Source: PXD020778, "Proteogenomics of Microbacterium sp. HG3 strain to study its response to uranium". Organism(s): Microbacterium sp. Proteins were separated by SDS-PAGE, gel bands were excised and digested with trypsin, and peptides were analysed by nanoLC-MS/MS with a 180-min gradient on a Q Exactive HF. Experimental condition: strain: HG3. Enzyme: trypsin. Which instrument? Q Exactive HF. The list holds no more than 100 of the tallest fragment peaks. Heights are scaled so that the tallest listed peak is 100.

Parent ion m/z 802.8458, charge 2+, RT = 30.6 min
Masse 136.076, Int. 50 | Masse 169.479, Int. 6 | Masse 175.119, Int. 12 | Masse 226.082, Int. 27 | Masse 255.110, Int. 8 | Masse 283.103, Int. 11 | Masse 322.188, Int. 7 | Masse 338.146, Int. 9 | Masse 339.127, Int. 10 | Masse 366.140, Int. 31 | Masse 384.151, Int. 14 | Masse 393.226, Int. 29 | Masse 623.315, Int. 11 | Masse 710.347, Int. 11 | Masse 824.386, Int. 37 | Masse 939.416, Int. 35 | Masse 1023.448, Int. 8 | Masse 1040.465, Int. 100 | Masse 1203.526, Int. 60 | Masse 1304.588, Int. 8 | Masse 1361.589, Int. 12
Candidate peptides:
#1 ENGTYTDNSTEAFR | 0.99
Modified residues: none
Elemental formula: C66H97N19O28
Precursor error: +1.2 ppm
Intensity explained: 87%
Cleavages seen: 11 of 13
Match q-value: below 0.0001
Precursor neutral mass: 1603.677 Da
Order not fixed by the main ion series: E1-N2, T10-E11
Marked peaks: 136.076 = imm Y; 175.119 = y1; 226.082 = b2-H2O; 283.103 = b3-H2O; 322.188 = y2; 384.151 = b4-H2O; 393.226 = y3; 623.315 = y5; 710.347 = y6; 824.386 = y7; 939.416 = y8; 1023.448 = y9-NH3; 1040.465 = y9; 1203.526 = y10; 1304.588 = y11; 1361.589 = y12